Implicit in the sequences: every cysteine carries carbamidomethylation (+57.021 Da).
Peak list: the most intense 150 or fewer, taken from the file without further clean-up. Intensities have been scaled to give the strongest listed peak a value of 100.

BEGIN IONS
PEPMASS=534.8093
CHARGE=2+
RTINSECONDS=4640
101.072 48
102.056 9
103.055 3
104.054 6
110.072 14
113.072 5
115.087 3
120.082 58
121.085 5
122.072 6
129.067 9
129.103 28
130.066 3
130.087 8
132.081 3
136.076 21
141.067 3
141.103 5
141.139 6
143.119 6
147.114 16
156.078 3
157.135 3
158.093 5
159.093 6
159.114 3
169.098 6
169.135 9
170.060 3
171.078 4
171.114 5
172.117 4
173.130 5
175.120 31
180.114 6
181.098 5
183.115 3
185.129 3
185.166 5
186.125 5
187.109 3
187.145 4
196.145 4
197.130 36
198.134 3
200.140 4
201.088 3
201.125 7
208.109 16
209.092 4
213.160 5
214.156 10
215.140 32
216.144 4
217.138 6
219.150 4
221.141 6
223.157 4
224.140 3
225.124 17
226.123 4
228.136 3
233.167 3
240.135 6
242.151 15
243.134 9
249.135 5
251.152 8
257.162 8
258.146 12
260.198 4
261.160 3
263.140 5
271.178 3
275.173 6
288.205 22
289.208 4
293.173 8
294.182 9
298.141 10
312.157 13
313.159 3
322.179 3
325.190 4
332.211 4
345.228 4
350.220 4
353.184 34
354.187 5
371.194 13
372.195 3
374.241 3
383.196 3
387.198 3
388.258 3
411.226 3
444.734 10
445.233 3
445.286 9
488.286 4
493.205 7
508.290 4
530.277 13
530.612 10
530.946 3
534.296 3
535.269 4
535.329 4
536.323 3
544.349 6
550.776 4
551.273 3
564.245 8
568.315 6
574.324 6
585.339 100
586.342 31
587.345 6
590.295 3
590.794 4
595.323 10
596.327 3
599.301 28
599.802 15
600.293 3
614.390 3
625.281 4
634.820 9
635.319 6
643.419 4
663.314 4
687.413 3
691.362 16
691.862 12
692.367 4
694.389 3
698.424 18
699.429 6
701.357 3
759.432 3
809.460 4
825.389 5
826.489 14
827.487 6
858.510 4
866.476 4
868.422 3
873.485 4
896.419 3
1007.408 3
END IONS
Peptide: ELQIPAEIR [confident, 99%]
Modifications: none
Molecular formula: C47H81N13O15
Calculated mass: 1067.5975 Da
Precursor error: +6.1 ppm
Bond coverage: 6 of 8
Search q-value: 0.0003
Protein match: Pyrimidine-specific carbamoyl phosphate synthase-aspartate carbamoyl transferase (URA2, A0A1D8PTD1)
Observed mass: 1067.604 Da
Explained peaks:
101.072,immonium Q
102.056,a1
158.093,y1-NH3
175.120,y1
215.140,a2
216.144,a2 13C
225.124,b2-H2O
243.134,b2
271.178,y2-NH3
288.205,y2
289.208,y2 13C
293.173,y5²⁺
298.141,PAE internal
353.184,b3-H2O
354.187,b3-H2O 13C
371.194,b3
372.195,b3 13C
411.226,IPAE internal
488.286,y4
568.315,y5-NH3
585.339,y5
586.342,y5 13C
587.345,y5 13C2
698.424,y6
699.429,y6 13C
809.460,y7-NH3
826.489,y7
827.487,y7 13C

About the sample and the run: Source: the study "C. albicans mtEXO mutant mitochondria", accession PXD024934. The material is from Candida albicans. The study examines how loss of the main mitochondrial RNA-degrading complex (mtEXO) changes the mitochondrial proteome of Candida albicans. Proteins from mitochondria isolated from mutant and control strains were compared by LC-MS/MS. Conditions of this sample: material: isolated mitochondria; extract: FASP trypsin digest. The peptides come from proteins digested with trypsin. Data were collected with HCD fragmentation on LTQ Orbitrap Elite.